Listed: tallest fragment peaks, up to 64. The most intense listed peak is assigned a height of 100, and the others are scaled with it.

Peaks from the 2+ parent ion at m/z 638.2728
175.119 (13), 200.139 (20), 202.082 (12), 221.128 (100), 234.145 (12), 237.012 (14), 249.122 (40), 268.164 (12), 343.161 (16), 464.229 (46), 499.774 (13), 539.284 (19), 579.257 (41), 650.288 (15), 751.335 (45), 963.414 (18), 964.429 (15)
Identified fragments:
* 175.119 = y1 +R
* 464.229 = y4 +GTM
* 579.257 = y5 +D
* 650.288 = y6 +A
* 751.335 = y7 +T
* 249.122 = b2 +TF
* 963.414 = y9-CH4SO
* 221.128 = a2
Candidate sequences:
- TFEM[Oxidation]TADGTMR 0.99
Elemental formula: C51H82N14O20S2; Theoretical neutral mass: 1274.5271 Da; Precursor error: +3.1 ppm; Protein: Isocitrate dehydrogenase [NADP] (idh, Q9I0L4); Organism: Pseudomonas aeruginosa; Residues whose order the peaks leave open: T1-F2, E3-M4, G8-M10

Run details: Taxon: Pseudomonas aeruginosa PAO1. Conditions of this sample: material: cells; medium: M9 minimal medium; time: 16 h (mid-log phase). Digestion was done with trypsin. Spectra from Q Exactive.